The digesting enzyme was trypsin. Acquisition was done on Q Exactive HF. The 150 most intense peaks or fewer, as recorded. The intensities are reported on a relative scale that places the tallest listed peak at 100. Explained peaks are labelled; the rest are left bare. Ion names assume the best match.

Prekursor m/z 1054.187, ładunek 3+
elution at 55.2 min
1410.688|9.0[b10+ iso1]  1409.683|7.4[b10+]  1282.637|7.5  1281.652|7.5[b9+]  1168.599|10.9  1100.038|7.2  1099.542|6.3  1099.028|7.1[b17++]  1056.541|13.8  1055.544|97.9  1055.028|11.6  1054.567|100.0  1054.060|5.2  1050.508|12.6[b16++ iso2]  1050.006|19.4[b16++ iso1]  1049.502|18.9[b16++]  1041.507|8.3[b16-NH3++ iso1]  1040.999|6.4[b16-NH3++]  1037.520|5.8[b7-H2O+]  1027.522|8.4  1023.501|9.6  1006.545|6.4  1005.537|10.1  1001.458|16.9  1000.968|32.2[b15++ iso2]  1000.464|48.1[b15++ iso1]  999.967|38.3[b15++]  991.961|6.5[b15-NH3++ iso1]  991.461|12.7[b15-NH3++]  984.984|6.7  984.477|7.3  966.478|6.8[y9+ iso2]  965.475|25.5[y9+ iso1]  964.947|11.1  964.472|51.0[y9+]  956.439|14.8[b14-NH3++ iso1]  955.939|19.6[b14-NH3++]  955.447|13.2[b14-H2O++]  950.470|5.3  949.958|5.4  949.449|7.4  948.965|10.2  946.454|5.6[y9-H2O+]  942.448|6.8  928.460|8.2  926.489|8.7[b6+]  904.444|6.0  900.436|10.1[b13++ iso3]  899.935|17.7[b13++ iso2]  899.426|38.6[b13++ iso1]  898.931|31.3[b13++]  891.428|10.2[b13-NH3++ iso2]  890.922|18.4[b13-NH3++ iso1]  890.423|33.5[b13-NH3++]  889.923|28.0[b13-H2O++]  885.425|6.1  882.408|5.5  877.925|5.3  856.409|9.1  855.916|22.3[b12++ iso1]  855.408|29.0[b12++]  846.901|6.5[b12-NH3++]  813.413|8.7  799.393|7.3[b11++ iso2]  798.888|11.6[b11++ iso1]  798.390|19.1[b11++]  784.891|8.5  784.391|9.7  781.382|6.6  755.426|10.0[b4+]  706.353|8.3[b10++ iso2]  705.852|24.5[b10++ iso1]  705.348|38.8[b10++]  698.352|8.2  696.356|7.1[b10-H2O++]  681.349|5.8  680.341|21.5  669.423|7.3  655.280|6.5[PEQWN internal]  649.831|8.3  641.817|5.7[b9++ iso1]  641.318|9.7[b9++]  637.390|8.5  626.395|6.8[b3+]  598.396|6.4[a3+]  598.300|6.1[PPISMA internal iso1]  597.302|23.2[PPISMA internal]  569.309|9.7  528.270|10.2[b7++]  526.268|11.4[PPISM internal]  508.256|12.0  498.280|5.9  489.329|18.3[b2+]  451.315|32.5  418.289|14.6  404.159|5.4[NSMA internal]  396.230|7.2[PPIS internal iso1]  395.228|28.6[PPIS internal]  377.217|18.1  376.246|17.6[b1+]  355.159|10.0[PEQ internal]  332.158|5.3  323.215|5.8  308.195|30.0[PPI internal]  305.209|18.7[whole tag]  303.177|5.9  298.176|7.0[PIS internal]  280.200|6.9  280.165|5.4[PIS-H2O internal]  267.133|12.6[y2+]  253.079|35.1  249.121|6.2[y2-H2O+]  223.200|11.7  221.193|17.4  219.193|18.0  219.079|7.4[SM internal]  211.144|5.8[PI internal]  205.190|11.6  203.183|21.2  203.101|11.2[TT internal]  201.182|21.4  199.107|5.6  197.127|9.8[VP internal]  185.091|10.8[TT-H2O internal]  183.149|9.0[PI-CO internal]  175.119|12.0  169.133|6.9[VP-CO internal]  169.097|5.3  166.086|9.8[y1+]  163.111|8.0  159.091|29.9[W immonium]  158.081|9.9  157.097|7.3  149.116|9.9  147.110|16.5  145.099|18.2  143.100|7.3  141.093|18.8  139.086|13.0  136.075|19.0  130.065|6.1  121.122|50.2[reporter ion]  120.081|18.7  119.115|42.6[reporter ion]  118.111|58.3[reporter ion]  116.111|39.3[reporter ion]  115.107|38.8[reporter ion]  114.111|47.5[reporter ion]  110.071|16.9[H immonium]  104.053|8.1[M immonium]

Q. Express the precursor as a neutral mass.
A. Evaluating 3 × (m/z − 1.00728) gives 3159.539 Da.

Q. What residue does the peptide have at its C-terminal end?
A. F, that is, phenylalanine.

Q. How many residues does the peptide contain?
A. A total of 26 residues.

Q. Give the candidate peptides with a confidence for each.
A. {"[iTRAQ8plex]-AIHEGNEPEQWNSMAVVPPISMATTF": "confident, 99%"}